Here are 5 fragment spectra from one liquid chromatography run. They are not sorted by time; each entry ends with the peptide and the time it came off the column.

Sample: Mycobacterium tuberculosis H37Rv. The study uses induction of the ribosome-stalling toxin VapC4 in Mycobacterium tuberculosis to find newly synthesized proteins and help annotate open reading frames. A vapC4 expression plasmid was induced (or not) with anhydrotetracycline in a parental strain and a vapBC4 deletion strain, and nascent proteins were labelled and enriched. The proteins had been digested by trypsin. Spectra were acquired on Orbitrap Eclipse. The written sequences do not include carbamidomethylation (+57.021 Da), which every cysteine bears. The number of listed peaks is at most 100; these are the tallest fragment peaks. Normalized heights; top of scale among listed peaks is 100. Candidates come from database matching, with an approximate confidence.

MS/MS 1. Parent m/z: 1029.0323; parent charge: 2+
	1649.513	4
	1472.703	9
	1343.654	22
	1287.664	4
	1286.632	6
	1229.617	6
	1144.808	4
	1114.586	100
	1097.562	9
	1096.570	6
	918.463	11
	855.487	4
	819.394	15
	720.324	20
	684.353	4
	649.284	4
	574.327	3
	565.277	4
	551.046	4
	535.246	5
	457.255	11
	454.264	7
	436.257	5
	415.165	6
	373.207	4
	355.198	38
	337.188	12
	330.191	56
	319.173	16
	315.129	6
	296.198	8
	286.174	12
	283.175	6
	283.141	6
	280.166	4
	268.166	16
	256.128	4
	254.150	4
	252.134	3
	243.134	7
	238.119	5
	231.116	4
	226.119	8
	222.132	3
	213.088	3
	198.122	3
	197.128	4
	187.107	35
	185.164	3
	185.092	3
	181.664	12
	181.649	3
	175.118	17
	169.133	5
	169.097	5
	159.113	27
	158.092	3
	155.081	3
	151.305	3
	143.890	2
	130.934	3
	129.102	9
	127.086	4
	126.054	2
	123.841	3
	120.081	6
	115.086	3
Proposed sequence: SVVSVLEGGDPVVVANSEGSR, 99%
Fragment matches:
y(1): 175.12
y(3): 319.17
y(5): 535.25
y(6): 649.28
y(7): 720.32
y(8): 819.39
y(9): 918.46
y(11): 1114.59
y(12): 1229.62
y(13): 1286.63
y(14): 1343.65
y(15): 1472.70
b(2): 187.11
b(3): 286.17
b(4): 373.21
y(1)-NH3: 158.09
y(11)-H2O: 1096.57
y(11)-NH3: 1097.56
b(2)-H2O: 169.10
b(3)-H2O: 268.17
b(4)-H2O: 355.20
b(5)-H2O: 454.26
a(2): 159.11
internal PV-CO: 169.13
internal DP-CO: 185.09
internal PV: 197.13
internal DP: 213.09
internal LE: 243.13
internal PVV: 296.20
Elution time: 95.8 minutes

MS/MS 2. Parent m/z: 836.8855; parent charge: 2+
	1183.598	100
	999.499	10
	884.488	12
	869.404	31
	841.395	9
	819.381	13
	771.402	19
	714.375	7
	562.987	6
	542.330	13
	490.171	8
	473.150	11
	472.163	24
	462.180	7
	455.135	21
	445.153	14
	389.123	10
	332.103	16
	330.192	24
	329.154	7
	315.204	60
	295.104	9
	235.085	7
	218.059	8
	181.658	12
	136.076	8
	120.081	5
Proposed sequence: CGNGTPSDLGGDNIPAK, 99%
Fragment matches:
y(3): 315.20
y(5): 542.33
y(7): 714.38
y(8): 771.40
y(9): 884.49
y(10): 999.50
y(12): 1183.60
b(2): 218.06
b(3): 332.10
b(4): 389.12
b(5): 490.17
b(5)-H2O: 472.16
b(5)-NH3: 473.15
a(5): 462.18
Elution time: 49.5 minutes

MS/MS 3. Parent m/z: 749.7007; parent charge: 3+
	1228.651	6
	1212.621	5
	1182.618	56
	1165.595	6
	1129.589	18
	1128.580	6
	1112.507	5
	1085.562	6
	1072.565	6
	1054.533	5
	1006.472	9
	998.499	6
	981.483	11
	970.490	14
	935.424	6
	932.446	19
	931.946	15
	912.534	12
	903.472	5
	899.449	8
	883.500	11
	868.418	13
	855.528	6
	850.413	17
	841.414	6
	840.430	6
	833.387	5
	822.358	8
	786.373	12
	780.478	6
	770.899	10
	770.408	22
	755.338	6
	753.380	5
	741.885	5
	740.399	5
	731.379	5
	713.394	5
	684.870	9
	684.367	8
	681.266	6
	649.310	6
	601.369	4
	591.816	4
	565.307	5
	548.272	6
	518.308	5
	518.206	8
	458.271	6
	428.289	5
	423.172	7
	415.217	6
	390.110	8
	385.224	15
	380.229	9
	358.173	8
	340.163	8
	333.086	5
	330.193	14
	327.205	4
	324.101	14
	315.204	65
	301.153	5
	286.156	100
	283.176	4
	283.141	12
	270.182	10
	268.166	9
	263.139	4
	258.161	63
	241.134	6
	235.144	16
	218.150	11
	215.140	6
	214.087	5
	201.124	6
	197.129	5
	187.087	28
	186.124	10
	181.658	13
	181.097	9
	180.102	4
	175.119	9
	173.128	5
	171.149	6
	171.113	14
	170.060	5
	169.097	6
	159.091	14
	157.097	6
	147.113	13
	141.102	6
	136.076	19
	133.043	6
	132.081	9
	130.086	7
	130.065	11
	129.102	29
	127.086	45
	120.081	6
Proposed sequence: VWVYCGN(+0.98)GKPSDLGGNNLPAK, 98%
Fragment matches:
y(1): 147.11
y(2): 218.15
y(3): 315.20
y(4): 428.29
y(7): 713.39
y(8): 770.41
y(9): 883.50
y(11): 1085.56
y(12): 1182.62
y(12)++: 591.82
y(14)++: 684.37
y(15)++: 741.89
y(17)++: 850.41
y(18)++: 931.95
y(19)++: 981.48
b(2): 286.16
b(3): 385.22
y(1)-H2O: 129.10
y(1)-NH3: 130.09
y(2)-NH3: 201.12
y(8)-NH3: 753.38
y(12)-NH3: 1165.60
y(17)-H2O++: 841.41
b(19)-H2O++: 1006.47
a(2): 258.16
internal PA-CO: 141.10
internal PA: 169.10
internal LG: 171.11
internal GK: 186.12
internal VY-CO: 235.14
internal VY: 263.14
internal GKP: 283.18
internal N(+0.98)GK: 301.15
internal YC: 324.10
internal CGN(+0.98): 333.09
internal GN(+0.98)GK: 358.17
internal CGN(+0.98)G: 390.11
internal VYC: 423.17
immonium C(cam): 133.04
immonium Y: 136.08
immonium W: 159.09
y(14)++ iso1: 684.87
y(18)++ iso1: 932.45
Elution time: 85.7 minutes

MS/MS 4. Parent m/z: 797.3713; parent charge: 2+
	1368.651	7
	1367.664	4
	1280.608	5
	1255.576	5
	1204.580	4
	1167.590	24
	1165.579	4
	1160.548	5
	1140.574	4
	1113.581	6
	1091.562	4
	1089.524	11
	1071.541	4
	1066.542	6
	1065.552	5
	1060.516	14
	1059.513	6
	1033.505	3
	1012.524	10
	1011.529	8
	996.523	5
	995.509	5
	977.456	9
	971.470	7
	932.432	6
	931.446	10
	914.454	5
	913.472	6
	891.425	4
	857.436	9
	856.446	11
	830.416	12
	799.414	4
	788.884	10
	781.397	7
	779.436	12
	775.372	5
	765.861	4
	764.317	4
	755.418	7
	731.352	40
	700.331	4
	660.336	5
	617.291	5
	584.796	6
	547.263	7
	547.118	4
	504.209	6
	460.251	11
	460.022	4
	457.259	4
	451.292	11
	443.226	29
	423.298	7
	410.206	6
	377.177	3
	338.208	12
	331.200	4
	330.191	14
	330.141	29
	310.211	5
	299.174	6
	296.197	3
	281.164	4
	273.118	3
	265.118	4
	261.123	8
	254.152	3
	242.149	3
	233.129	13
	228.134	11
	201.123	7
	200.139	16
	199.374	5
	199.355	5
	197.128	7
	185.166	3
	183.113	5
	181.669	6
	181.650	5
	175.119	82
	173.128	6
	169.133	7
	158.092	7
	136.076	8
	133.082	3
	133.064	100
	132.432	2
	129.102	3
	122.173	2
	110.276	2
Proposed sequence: PYENLM(+15.99)VPSPSMGR, 99%
Fragment matches:
y(1): 175.12
y(5): 547.26
y(7): 731.35
y(8): 830.42
y(9): 977.46
y(11): 1204.58
b(2): 261.12
b(4): 504.21
b(5): 617.29
y(1)-NH3: 158.09
y(11)-CH4SO: 1140.57
b(6)-CH4SO: 700.33
a(2): 233.13
immonium Y: 136.08
Elution time: 75.4 minutes

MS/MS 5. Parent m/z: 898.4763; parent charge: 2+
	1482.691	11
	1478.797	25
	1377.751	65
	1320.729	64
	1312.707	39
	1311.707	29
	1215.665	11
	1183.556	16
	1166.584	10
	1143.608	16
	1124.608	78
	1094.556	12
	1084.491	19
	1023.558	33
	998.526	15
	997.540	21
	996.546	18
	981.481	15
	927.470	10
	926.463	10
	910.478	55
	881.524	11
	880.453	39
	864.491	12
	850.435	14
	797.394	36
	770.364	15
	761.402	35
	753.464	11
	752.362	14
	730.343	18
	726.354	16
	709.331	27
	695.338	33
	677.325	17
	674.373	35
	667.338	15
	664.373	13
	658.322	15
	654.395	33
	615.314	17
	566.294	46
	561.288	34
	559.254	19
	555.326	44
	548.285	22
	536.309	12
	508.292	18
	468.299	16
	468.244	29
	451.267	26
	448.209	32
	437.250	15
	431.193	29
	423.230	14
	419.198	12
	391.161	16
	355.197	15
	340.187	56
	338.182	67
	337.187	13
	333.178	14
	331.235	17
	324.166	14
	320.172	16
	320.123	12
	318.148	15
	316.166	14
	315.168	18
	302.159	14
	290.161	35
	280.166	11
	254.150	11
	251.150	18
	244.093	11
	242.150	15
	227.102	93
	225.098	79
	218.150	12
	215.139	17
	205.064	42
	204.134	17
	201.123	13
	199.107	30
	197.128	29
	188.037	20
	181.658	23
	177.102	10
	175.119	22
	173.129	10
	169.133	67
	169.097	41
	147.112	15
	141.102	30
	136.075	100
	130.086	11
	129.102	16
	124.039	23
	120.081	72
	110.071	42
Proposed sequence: GM(+15.99)LTGPVTILAW(+31.99)SFVR, 90%
Fragment matches:
y(1): 175.12
y(4): 508.29
y(5): 726.35
y(6): 797.39
y(7): 910.48
y(8): 1023.56
y(9): 1124.61
y(11): 1320.73
y(12): 1377.75
y(13): 1478.80
b(2): 205.06
b(3): 318.15
b(4): 419.20
y(5)-NH3: 709.33
b(3)-CH4SO: 254.15
b(4)-CH4SO: 355.20
immonium F: 120.08
Elution time: 122.1 minutes